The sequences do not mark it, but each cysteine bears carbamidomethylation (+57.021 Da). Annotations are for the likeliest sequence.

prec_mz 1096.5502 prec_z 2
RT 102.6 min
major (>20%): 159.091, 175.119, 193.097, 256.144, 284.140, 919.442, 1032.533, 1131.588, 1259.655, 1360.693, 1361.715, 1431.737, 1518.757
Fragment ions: 175.119 y1+ +R, 919.442 y9+, 1032.533 y10+ +L, 1131.588 y11+ +V, 1259.655 y13+ +GA, 1360.693 y14+ +T, 1431.737 y15+ +A, 1518.757 y16+ +S, 193.097 a2+, 256.144 internal-PW-CO, 284.140 internal-PW, 159.091 imm(W)
Likeliest peptide: GYIGPWSATGAVLGEESATGIR
How sure: 90%
PTMs: none; Elemental formula: C97H150N26O32; Mass error: -2.3 ppm; Bonds covered: 8 of 21; Neutral mass: 2191.086 Da; Residues whose order the peaks leave open: G1-W6, G10-A11, G14-I21

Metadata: This sample is of Microbacterium sp. LEw-1055 origin. The protease used was trypsin. MS used: Q Exactive HF.